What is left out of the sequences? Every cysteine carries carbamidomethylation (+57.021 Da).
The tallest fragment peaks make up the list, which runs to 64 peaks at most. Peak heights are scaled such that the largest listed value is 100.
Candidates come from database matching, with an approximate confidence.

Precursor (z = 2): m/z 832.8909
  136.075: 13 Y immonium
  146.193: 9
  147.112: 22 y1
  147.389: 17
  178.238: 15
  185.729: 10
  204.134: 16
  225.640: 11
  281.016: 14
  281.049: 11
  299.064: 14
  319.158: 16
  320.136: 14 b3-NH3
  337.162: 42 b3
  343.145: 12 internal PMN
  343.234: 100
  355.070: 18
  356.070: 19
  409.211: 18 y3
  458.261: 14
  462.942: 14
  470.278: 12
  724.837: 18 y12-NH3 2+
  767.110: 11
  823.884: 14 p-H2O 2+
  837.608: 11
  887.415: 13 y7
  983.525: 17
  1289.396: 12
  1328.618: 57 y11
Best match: QAHPMNVTYVDFDK
Probability correct: 90%
Elemental formula: C74H109N19O23S; Monoisotopic mass: 1663.7664 Da; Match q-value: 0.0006; Protein: DNA-directed RNA polymerase I subunit RPA43 (LOC113492157, A0A7E5VAI7); Location: 193-206; Taxon: Trichoplusia ni; Neutral mass: 1663.767 Da; Residues whose order the peaks leave open: Q1-H3, P4-V7, T8-D11, F12-D13

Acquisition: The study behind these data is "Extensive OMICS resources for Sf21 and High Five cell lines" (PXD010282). The study covers Spodoptera frugiperda and Trichoplusia ni. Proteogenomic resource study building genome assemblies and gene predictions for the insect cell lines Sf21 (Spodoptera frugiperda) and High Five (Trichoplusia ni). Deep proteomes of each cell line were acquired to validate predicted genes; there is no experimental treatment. Sample details: strain: High Five; material: cells; extract: tryptic peptides, high pH reversed-phase prefractionated; method: MaxQuant Andromeda peak list, HCD FTMS. For digestion, trypsin was used. Fragment m/z values are singly charged equivalents where a charge could be assigned, and as recorded otherwise.